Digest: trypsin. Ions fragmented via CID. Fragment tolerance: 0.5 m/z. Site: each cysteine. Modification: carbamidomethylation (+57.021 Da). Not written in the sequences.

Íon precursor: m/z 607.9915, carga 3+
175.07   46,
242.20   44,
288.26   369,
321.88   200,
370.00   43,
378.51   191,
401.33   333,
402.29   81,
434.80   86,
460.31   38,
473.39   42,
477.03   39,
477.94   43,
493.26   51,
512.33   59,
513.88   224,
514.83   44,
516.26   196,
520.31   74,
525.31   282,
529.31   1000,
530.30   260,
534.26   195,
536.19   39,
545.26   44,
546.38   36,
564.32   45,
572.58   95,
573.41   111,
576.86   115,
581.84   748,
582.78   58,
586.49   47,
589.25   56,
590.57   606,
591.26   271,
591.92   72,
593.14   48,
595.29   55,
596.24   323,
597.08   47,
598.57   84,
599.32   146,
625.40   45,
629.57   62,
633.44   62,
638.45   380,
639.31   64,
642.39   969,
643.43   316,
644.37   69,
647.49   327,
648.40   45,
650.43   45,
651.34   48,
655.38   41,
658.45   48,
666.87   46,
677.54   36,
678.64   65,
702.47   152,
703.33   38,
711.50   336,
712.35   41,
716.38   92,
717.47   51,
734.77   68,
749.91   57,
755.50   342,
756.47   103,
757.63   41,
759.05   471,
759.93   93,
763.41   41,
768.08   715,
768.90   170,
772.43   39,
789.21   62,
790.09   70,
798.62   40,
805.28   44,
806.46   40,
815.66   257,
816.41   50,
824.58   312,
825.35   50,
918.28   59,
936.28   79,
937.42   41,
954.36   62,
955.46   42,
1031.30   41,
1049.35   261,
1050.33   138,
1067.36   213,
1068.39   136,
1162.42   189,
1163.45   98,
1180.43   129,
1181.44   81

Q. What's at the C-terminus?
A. R (arginine).

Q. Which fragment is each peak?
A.
y4+	529.31
y5+	642.39
b10-H2O++	581.84
b13++	768.08
b10++	590.57
b13-H2O++	759.05
b11-H2O++	638.45
y2+	288.26
y6+	755.50
b12++	711.50
y3+	401.33
b11++	647.49
y5+ iso1	643.43
b14++	824.58
b9-H2O++	525.31
y4+ iso1	530.30
b9+	1067.36
y5++	321.88
b9++	534.26
y6++	378.51
b12-H2O++	702.47
b9+ iso1	1068.39
b10+	1180.43
y6+ iso1	756.47
y7++	434.80
y3+ iso1	402.29
b10+ iso1	1181.44
b8+	954.36
y4-NH3+	512.33
b5+	651.34
y10++	586.49
y1+	175.07
y5-NH3+	625.40
y11++	650.43
b8+ iso1	955.46

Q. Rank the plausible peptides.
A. EDDYKDSTLILQLLR
Match confidence: confident

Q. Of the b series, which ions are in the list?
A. b5, b8, b9, b10, b11, b12, b13 and b14.

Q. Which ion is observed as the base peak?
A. m/z 529.31 is assigned as y4+, that is, the last 4 residues (QLLR), charge 1+.